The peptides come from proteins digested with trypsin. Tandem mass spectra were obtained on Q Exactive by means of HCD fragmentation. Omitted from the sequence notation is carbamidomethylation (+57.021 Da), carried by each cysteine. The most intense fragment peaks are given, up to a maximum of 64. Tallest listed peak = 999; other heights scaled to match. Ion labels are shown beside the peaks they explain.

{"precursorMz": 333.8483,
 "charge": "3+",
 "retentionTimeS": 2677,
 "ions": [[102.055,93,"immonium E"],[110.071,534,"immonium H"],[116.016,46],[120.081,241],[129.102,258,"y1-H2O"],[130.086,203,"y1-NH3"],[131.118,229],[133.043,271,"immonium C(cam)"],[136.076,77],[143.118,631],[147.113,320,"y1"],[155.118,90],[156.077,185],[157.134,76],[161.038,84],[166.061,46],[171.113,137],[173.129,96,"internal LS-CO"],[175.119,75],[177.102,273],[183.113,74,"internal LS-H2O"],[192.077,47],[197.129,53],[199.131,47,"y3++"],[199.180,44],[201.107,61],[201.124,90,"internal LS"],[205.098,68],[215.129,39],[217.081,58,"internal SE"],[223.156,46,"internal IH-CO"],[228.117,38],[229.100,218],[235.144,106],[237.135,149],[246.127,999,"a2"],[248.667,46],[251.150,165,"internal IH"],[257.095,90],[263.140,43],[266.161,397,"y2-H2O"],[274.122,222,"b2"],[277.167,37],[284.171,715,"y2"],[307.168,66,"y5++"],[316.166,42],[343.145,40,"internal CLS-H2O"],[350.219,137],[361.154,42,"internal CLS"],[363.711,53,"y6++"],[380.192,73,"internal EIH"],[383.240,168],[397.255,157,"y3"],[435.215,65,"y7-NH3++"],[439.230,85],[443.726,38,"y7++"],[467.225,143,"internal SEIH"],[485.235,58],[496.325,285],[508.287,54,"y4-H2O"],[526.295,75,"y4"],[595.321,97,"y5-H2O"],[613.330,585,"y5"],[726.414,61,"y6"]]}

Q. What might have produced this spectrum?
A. LCLSEIHK
Estimated confidence: 0.99
Lower-ranked matches: none

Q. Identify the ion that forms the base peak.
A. For m/z 246.127, the assignment is a2: the first 2 residues (LC), charge 1+, minus CO.

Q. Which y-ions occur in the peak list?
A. y1, y2, y3, y4, y5, y6 and y7.

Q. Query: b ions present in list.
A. b2.

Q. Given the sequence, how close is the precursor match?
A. The m/z should be 333.8479 in theory, so the error is +1.2 ppm.